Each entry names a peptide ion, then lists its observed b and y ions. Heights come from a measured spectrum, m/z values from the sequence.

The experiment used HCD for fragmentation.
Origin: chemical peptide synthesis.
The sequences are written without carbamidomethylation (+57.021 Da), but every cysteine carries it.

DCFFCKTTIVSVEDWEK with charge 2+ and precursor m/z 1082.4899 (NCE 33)
mz:423.133 ab:100 b3,
mz:892.405 ab:89 y7,
mz:276.065 ab:82 b2,
mz:991.473 ab:66 y8,
mz:1306.652 ab:62 y11,
mz:462.235 ab:53 y3,
mz:706.304 ab:51 y5,
mz:577.262 ab:47 y4,
mz:1205.605 ab:45 y10,
mz:1104.557 ab:31 y9,
mz:570.202 ab:30 b4,
mz:959.375 ab:30 b7,
mz:1434.747 ab:30 y12,
mz:1272.575 ab:27 b10,
mz:276.155 ab:17 y2,
mz:805.373 ab:16 y6,
mz:1024.976 ab:14 y16 2+,
mz:871.427 ab:13 y14 2+,
mz:147.113 ab:9 y1

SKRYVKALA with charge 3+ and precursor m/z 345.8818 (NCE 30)
mz:417.253 ab:100 b7 2+,
mz:381.735 ab:54 b6 2+,
mz:634.367 ab:29 b5,
mz:762.462 ab:28 b6,
mz:203.139 ab:24 y2,
mz:474.803 ab:24 y8 2+,
mz:410.756 ab:23 y7 2+,
mz:473.795 ab:23 b8 2+,
mz:833.499 ab:19 b7,
mz:372.235 ab:13 b3,
mz:402.271 ab:13 y4,
mz:535.299 ab:9 b4,
mz:317.687 ab:6 b5 2+,
mz:186.621 ab:5 b3 2+,
mz:216.134 ab:4 b2,
mz:274.176 ab:4 y3,
mz:501.340 ab:3 y5

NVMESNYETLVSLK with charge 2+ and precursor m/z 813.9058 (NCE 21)
mz:1413.693 ab:100 y12,
mz:214.119 ab:74 b2,
mz:1153.610 ab:60 y10,
mz:1282.652 ab:56 y11,
mz:707.350 ab:55 y12 2+,
mz:347.229 ab:44 y3,
mz:345.159 ab:25 b3,
mz:789.472 ab:19 y7,
mz:952.535 ab:19 y8,
mz:474.202 ab:17 b4,
mz:1066.578 ab:16 y9,
mz:1280.583 ab:13 b11,
mz:446.297 ab:12 y4,
mz:660.429 ab:8 y6,
mz:838.340 ab:8 b7,
mz:147.113 ab:6 y1,
mz:260.197 ab:5 y2,
mz:559.381 ab:5 y5,
mz:561.234 ab:5 b5,
mz:756.884 ab:5 y13 2+,
mz:1181.514 ab:5 b10,
mz:967.383 ab:3 b8,
mz:1068.430 ab:3 b9,
mz:641.830 ab:2 y11 2+,
mz:675.277 ab:2 b6

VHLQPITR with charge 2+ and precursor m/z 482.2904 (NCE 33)
mz:727.446 ab:100 y6,
mz:237.135 ab:61 b2,
mz:432.756 ab:42 y7 2+,
mz:486.303 ab:38 y4,
mz:614.362 ab:38 y5,
mz:175.119 ab:18 y1,
mz:350.219 ab:17 b3,
mz:864.505 ab:4 y7,
mz:478.277 ab:3 b4

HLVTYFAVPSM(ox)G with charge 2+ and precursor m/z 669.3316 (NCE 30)
mz:407.159 ab:100 y4,
mz:931.504 ab:30 b8,
mz:832.435 ab:28 b7,
mz:223.075 ab:20 y2,
mz:310.107 ab:13 y3,
mz:251.150 ab:7 b2,
mz:350.219 ab:7 b3,
mz:761.398 ab:7 b6,
mz:614.330 ab:5 b5,
mz:451.266 ab:3 b4,
mz:506.228 ab:3 y5

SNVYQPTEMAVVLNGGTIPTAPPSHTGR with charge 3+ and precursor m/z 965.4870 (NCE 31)
mz:202.082 ab:100 b2,
mz:1020.522 ab:87 y10,
mz:301.151 ab:64 b3,
mz:751.385 ab:61 y7,
mz:1462.740 ab:13 y15,
mz:376.196 ab:12 y7 2+,
mz:1575.824 ab:12 y16,
mz:1348.697 ab:11 y14,
mz:464.214 ab:10 b4,
mz:1152.094 ab:10 y23 2+,
mz:510.765 ab:9 y10 2+,
mz:654.332 ab:9 y6,
mz:822.422 ab:9 y8,
mz:1674.892 ab:8 y17,
mz:1133.606 ab:7 y11,
mz:592.273 ab:5 b5,
mz:923.469 ab:5 y9,
mz:1291.675 ab:5 y13,
mz:333.188 ab:4 y3,
mz:470.247 ab:4 y4,
mz:232.140 ab:3 y2,
mz:1234.654 ab:3 y12,
mz:1773.961 ab:3 y18,
mz:175.119 ab:2 y1,
mz:411.714 ab:2 y8 2+,
mz:1220.562 ab:2 b11,
mz:327.670 ab:1 y6 2+,
mz:1121.493 ab:1 b10

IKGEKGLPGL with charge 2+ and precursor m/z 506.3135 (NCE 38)
mz:286.176 ab:100 y3,
mz:613.367 ab:35 b6,
mz:770.441 ab:20 y8,
mz:449.771 ab:16 y9 2+,
mz:726.451 ab:12 b7,
mz:299.208 ab:11 b3,
mz:132.102 ab:7 y1,
mz:428.250 ab:7 b4,
mz:584.377 ab:7 y6,
mz:898.536 ab:7 y9,
mz:189.123 ab:5 y2,
mz:242.186 ab:5 b2,
mz:399.260 ab:5 y4,
mz:556.345 ab:4 b5,
mz:880.525 ab:3 b9,
mz:440.766 ab:2 b9 2+,
mz:713.419 ab:1 y7

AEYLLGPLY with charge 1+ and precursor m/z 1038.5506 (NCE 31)
mz:364.150 ab:100 b3,
mz:392.218 ab:62 y3,
mz:449.239 ab:59 y4,
mz:477.234 ab:39 b4,
mz:201.087 ab:21 b2,
mz:562.324 ab:20 y5,
mz:295.165 ab:14 y2,
mz:647.340 ab:5 b6,
mz:744.393 ab:5 b7

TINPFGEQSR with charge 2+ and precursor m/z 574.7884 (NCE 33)
mz:820.395 ab:100 y7,
mz:934.438 ab:64 y8,
mz:576.274 ab:42 y5,
mz:215.139 ab:39 b2,
mz:410.701 ab:34 y7 2+,
mz:723.342 ab:22 y6,
mz:329.182 ab:13 b3,
mz:467.723 ab:10 y8 2+,
mz:519.252 ab:9 y4,
mz:390.210 ab:7 y3,
mz:175.119 ab:6 y1,
mz:262.151 ab:3 y2,
mz:362.175 ab:3 y6 2+

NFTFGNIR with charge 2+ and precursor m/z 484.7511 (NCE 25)
mz:707.383 ab:100 y6,
mz:606.336 ab:49 y5,
mz:262.119 ab:33 b2,
mz:459.267 ab:24 y4,
mz:363.166 ab:8 b3,
mz:175.119 ab:5 y1,
mz:303.672 ab:3 y5 2+,
mz:427.730 ab:3 y7 2+,
mz:288.203 ab:2 y2,
mz:354.195 ab:2 y6 2+,
mz:402.246 ab:2 y3,
mz:854.452 ab:2 y7

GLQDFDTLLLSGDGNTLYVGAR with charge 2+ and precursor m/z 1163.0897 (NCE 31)
mz:1209.586 ab:100 y12,
mz:1322.670 ab:74 y13,
mz:1435.754 ab:52 y14,
mz:1122.554 ab:50 y11,
mz:950.505 ab:47 y9,
mz:303.178 ab:33 y3,
mz:565.309 ab:23 y5,
mz:402.246 ab:18 y4,
mz:1548.838 ab:14 y15,
mz:890.425 ab:13 b8,
mz:414.198 ab:12 b4,
mz:1065.532 ab:11 y10,
mz:175.119 ab:10 y1,
mz:1649.886 ab:9 y16,
mz:678.393 ab:8 y6,
mz:1003.509 ab:8 b9,
mz:1764.913 ab:8 y17,
mz:299.171 ab:7 b3,
mz:777.341 ab:7 b7,
mz:171.113 ab:6 b2,
mz:561.267 ab:6 b5,
mz:676.294 ab:6 b6,
mz:779.441 ab:5 y7,
mz:246.156 ab:3 y2,
mz:893.484 ab:3 y8,
mz:1116.594 ab:3 b10,
mz:1911.981 ab:2 y18

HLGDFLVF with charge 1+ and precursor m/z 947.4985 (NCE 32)
mz:683.351 ab:100 b6,
mz:251.150 ab:94 b2,
mz:782.420 ab:68 b7,
mz:570.267 ab:64 b5,
mz:423.199 ab:56 b4,
mz:308.172 ab:8 b3

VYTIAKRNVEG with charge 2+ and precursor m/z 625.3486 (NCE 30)
mz:494.283 ab:100 y9 2+,
mz:987.558 ab:100 y9,
mz:773.426 ab:82 y7,
mz:575.814 ab:76 y10 2+,
mz:263.139 ab:59 b2,
mz:364.187 ab:53 b3,
mz:886.510 ab:41 y8,
mz:702.389 ab:35 y6,
mz:587.833 ab:29 b10 2+,
mz:443.759 ab:18 y8 2+,
mz:574.294 ab:18 y5,
mz:523.311 ab:12 b9 2+,
mz:387.217 ab:6 y7 2+,
mz:1150.621 ab:6 y10

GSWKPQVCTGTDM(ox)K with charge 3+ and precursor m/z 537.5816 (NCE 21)
mz:733.842 ab:100 y12 2+,
mz:668.292 ab:70 y6,
mz:640.802 ab:46 y11 2+,
mz:828.323 ab:46 y7,
mz:567.244 ab:42 y5,
mz:684.346 ab:39 b6,
mz:783.415 ab:37 b7,
mz:414.665 ab:27 y7 2+,
mz:145.061 ab:22 b2,
mz:392.211 ab:22 b7 2+,
mz:576.755 ab:19 y10 2+,
mz:294.148 ab:14 y2,
mz:342.677 ab:14 b6 2+,
mz:472.226 ab:13 b8 2+,
mz:334.650 ab:11 y6 2+,
mz:464.199 ab:9 y8 2+,
mz:510.223 ab:9 y4,
mz:927.391 ab:7 y8,
mz:943.445 ab:6 b8,
mz:1152.502 ab:6 y10,
mz:522.750 ab:5 b9 2+,
mz:459.235 ab:4 b4,
mz:409.175 ab:3 y3,
mz:331.140 ab:2 b3,
mz:147.113 ab:1 y1